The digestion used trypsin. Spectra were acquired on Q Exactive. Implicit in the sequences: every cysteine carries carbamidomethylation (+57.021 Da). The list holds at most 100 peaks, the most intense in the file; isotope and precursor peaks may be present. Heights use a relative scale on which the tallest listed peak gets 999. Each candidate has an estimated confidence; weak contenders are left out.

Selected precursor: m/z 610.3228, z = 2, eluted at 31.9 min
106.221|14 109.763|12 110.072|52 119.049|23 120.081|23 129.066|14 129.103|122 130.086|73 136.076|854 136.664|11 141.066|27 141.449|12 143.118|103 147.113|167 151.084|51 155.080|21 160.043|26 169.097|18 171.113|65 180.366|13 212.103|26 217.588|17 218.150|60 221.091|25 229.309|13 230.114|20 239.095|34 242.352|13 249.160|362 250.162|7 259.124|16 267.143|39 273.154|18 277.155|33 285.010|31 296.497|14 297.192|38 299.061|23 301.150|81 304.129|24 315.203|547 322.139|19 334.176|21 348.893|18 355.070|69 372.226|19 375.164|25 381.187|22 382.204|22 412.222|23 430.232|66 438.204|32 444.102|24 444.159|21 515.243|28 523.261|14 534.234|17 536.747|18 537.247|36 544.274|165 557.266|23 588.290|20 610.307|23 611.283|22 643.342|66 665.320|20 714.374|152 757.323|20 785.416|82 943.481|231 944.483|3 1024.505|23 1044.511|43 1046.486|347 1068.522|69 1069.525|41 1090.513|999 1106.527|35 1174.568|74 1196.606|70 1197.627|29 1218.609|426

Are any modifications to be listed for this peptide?
Modifications to report: none.

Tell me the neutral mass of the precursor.
1218.631 Da, obtained as 2 × (m/z − 1.00728).

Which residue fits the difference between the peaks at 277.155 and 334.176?
The difference is 57.021, which corresponds to glycine (G), residue mass 57.021.

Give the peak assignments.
[(147.113, "y1"), (218.150, "y2"), (315.203, "y3"), (430.232, "y4"), (544.274, "y5"), (643.342, "y6"), (714.374, "y7"), (785.416, "y8"), (943.481, "y10"), (277.155, "b2"), (334.176, "b3"), (129.103, "y1-H2O"), (130.086, "y1-NH3"), (297.192, "y3-H2O"), (412.222, "y4-H2O"), (249.160, "a2"), (143.118, "int. AV-CO"), (169.097, "int. PA"), (171.113, "int. AV"), (212.103, "int. GTA-H2O"), (221.091, "int. YG"), (230.114, "int. GTA"), (301.150, "int. GTAA"), (304.129, "int. YGT-H2O"), (322.139, "int. YGT"), (136.076, "Y immonium"), (250.162, "a2 13C"), (944.483, "y10 13C")]

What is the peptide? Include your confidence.
  IYGTAAVNDPAK	very high, 99%

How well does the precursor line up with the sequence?
The calculated m/z comes out at 610.3195, for an error of +5.4 ppm.